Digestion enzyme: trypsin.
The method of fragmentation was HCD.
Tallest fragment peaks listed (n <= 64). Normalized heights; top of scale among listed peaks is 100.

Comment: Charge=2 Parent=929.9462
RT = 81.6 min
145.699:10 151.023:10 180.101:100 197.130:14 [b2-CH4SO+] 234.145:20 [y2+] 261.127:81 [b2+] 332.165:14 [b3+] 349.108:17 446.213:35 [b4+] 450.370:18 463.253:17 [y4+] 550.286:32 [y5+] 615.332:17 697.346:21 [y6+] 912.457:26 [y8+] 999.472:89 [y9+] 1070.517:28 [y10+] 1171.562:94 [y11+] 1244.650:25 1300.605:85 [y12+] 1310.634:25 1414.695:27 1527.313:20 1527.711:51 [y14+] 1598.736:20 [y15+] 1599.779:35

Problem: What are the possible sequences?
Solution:
- IM(ox)ANLETASTNFSQTSK [secure]

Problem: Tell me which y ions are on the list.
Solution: y2, y4, y5, y6, y8, y9, y10, y11, y12, y14 and y15.

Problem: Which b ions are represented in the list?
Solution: b2, b3 and b4.

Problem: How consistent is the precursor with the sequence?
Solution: From the calculated m/z, 929.9462, an error of 0.0 ppm follows.